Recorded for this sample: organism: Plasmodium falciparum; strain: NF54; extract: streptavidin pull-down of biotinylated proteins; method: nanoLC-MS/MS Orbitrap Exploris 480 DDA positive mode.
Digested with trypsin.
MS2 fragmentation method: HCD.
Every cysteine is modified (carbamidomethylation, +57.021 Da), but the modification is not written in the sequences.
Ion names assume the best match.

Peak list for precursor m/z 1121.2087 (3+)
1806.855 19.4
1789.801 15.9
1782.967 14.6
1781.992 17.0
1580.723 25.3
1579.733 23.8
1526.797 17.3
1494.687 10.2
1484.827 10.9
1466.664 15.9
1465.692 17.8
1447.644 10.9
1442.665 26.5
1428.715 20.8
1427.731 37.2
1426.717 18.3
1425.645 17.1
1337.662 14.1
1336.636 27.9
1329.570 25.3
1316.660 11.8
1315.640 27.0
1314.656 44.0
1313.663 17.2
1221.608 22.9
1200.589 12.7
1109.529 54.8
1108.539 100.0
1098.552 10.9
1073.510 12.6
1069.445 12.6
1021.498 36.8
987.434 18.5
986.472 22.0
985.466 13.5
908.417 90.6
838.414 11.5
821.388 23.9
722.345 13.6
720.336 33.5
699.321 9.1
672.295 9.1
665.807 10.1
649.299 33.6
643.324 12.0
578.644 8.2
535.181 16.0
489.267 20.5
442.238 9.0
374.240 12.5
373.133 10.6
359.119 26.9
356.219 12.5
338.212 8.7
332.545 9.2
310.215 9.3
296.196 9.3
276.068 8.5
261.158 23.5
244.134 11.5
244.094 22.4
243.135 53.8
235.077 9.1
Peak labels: 261.158 y2 +NK, 374.240 y3 +I, 489.267 y4 +D, 649.299 y5 +C, 720.336 y6 +A, 821.388 y7 +T, 908.417 y8 +S, 1021.498 y9 +I, 1108.539 y10 +S, 1221.608 y11 +I, 1336.636 y12 +D, 1465.692 y13 +E, 1579.733 y14 +N, 1806.855 y16 +NL, 243.135 b2 +EL, 356.219 b3 +I, 643.324 b6 +EGT, 987.434 b9 +NDD, 1329.570 b12 +LDN, 1442.665 b13 +L, 244.134 y2-NH3, 1494.687 y27-H2O^2+, 338.212 b3-H2O, 1425.645 b13-NH3, 244.094 internal NE, 276.068 internal CD, 359.119 internal NED, 1580.723 y14 isotope
Proposed peptide: ELIEGTNDDLDNLLNLNEDISISTACDINK
How sure: firm
Modifications: only the fixed ones
Formula: C139H229N37O57S
Monoisotopic mass: 3360.5879 Da
Mass error: +4.9 ppm
Matched intensity: 58%
Bonds covered: 20 of 29
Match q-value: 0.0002
Measured neutral mass: 3360.604 Da
Residues whose order the peaks leave open: E1-L2, E4-T6, N7-D9, L10-N12, N15-L16, N29-K30